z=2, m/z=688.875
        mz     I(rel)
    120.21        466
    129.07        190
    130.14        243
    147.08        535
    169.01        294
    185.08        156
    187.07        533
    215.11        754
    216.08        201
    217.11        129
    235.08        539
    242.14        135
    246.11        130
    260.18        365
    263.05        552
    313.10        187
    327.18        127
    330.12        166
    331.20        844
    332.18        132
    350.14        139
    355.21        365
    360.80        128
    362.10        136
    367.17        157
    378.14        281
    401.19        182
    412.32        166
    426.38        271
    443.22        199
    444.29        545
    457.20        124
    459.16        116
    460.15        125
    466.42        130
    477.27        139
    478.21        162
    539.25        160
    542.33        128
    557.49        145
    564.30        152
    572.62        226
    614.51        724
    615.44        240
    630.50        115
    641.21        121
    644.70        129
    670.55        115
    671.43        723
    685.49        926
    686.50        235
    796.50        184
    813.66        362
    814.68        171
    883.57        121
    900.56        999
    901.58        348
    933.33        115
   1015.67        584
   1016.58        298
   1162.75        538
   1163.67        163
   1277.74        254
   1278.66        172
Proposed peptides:
#1 VDFDSQAGIIAIK (secure, 99%)
Modifications: none
Formula: C62H101N15O20
Intensity explained: 66%
Cleavages seen: 12 of 12
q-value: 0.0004
Fragment ions: {"900.56": "y9+", "685.49": "y7+", "331.20": "y3+", "215.11": "b2+", "614.51": "y6+", "1015.67": "y10+", "444.29": "y4+", "1162.75": "y11+", "147.08": "y1+", "187.07": "a2+", "120.21": "imm. F", "260.18": "y2+", "813.66": "y8+", "901.58": "y9+ M+1", "1016.58": "y10+ M+1", "426.38": "y4-H2O+", "1277.74": "y12+", "130.14": "y1-NH3+", "615.44": "y6+ M+1", "686.50": "y7+ M+1", "129.07": "y1-H2O+", "313.10": "y3-H2O+", "796.50": "y8-NH3+", "1278.66": "y12+ M+1", "814.68": "y8+ M+1", "1163.67": "y11+ M+1", "564.30": "b5+", "557.49": "y5+", "477.27": "b4+", "362.10": "b3+", "242.14": "y2-H2O+", "883.57": "y9-NH3+", "459.16": "b4-H2O+", "933.33": "b9+"}

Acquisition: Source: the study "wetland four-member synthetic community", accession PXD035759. Peptides were produced with trypsin as the protease. How were the spectra acquired? On LTQ Orbitrap Elite, using HCD. MS2 resolution: low (0.5 m/z tolerance).